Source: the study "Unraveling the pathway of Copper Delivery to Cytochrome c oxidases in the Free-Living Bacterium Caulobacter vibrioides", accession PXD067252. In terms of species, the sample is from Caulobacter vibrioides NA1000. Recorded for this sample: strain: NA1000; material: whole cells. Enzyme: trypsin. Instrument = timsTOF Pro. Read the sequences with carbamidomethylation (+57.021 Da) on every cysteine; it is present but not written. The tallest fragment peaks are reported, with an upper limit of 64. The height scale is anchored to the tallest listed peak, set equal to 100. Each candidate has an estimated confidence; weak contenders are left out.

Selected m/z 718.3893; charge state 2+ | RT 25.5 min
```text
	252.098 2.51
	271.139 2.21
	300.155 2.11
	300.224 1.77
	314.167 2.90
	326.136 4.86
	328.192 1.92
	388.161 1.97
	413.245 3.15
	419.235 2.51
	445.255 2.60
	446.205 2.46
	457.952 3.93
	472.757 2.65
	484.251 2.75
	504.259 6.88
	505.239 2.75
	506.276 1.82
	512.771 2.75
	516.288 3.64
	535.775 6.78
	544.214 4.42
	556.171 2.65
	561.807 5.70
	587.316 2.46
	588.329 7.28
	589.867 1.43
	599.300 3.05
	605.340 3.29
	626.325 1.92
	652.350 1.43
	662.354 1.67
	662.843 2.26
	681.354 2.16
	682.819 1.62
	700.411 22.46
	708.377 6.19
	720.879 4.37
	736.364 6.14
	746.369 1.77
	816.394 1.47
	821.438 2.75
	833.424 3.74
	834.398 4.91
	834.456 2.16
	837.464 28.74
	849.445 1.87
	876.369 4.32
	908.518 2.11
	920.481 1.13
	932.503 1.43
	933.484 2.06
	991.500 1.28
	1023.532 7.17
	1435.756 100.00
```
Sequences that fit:
  LAEVDAHIAAAQAR (0.99)
Formula: C61H102N20O20
Intensity explained: 65%
Observed mass: 1434.764 Da
Peak annotations: 445.255 y4, 516.288 y5, 587.316 y6, 700.411 y7, 837.464 y8, 419.235 y8++, 908.518 y9, 1023.532 y10, 561.807 y11++, 626.325 y12++, 314.167 b3, 413.245 b4, 599.300 b6, 736.364 b7, 849.445 b8, 920.481 b9, 1435.756 precursor, 271.139 internal AAQ, 300.155 internal AEV